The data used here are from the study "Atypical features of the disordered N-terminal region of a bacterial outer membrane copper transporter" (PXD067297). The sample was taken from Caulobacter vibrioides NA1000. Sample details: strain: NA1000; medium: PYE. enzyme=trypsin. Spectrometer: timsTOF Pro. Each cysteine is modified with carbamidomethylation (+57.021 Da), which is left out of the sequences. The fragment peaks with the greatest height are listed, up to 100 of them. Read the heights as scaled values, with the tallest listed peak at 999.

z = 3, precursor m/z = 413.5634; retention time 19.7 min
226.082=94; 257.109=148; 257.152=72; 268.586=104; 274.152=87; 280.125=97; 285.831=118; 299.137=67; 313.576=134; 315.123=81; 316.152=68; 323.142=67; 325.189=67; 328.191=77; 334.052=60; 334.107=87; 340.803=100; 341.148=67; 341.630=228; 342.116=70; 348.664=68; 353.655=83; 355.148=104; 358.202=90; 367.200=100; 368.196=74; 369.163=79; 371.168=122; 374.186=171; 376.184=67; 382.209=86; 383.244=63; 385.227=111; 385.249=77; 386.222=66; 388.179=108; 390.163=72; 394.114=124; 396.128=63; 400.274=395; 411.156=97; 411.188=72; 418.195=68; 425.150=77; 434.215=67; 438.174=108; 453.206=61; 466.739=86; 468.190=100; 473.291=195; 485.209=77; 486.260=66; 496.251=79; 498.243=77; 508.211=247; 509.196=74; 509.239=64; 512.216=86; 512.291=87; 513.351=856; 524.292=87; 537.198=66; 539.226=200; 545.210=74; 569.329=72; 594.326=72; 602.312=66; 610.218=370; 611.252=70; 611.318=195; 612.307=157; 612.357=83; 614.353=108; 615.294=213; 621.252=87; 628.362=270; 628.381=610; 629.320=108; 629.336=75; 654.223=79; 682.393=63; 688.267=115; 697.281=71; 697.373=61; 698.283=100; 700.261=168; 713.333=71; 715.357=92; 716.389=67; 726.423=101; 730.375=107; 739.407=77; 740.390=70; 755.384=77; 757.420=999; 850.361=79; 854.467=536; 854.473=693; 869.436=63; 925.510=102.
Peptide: IEAAPEDIRPK
Confidence in the match: near certain, 98%
Runners-up: none found
Modifications: none
Precursor error: +1.4 ppm
Intensity explained: 28%
Bonds covered: 5 of 10
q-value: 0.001
Source protein: histidine kinase (CCNA_01239, A0A0H3C621)
Neutral mass: 1237.668 Da
Fragment annotation: 513.351 [y4] | 628.381 [y5] | 757.420 [y6] | 854.473 [y7] | 925.510 [y8] | 383.244 [y3-NH3] | 739.407 [y6-H2O] | 740.390 [y6-NH3] | 367.200 [b4-H2O] | 611.318 [PEDIR internal]